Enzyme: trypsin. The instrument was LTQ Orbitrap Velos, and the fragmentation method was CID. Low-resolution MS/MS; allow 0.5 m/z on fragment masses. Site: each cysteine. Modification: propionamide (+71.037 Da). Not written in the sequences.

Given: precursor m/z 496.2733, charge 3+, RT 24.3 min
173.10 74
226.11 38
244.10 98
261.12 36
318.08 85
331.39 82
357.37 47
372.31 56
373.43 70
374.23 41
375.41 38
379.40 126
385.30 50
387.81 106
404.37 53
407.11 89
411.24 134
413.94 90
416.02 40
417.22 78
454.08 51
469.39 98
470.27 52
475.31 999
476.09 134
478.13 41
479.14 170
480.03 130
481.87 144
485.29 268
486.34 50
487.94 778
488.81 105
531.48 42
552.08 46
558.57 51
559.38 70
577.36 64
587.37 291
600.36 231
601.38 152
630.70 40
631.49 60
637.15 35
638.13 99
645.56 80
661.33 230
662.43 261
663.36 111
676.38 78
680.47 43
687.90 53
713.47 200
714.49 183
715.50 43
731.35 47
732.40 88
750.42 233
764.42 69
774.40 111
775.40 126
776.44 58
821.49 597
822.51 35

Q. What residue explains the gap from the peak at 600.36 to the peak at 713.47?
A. The separation is 113.11, consistent with leucine or isoleucine (L/I) at residue mass 113.08.

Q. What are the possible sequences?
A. RLDM[+15.9949]ELINNPKK (confident)

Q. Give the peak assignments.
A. 600.36 y5, 661.33 b5, 713.47 y6, 774.40 b6, 387.81 b6++, 469.39 y4-NH3 or y8-H2O++, 413.94 y7++, 331.39 b5++, 372.31 y3, 385.30 b3

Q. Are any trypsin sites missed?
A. No cut occurred after R1 and K11, so the count is 2.

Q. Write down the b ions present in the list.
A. b3, b5 and b6.